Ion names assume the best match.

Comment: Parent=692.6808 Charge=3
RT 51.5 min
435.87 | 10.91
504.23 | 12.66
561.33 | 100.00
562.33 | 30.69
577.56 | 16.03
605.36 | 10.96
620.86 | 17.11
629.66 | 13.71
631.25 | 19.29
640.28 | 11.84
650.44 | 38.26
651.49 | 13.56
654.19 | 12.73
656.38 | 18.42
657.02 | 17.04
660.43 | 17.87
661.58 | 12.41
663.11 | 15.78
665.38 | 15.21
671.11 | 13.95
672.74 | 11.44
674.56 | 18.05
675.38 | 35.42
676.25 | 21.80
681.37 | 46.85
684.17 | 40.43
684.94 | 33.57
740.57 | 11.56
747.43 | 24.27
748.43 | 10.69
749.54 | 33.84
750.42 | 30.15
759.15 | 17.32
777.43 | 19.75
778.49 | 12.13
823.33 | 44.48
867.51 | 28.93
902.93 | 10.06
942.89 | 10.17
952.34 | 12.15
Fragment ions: no assignments
Peptide: no peptide assigned
Precursor neutral mass: 2075.021 Da

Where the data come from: The sample was taken from Drosophila melanogaster. Formaldehyde-crosslinked nuclear extracts from 12-24 h embryos; tandem IgG and streptavidin affinity purification of tagged baits; on-bead trypsin digestion; C18 StageTip desalting; LC-MS/MS on Orbitrap Velos Pro, Elite or Exploris 480. Recorded for this sample: material: embryo nuclear extract; time: 12 to 24 h embryos; treatment: bait Ez and jing (split-tag); genotype: split-tag transgenic line; method: split-tag affinity purification. Peptides were generated by digestion with trypsin. The peptide ions were fragmented by CID. Fragment m/z values are accurate only to about 0.5.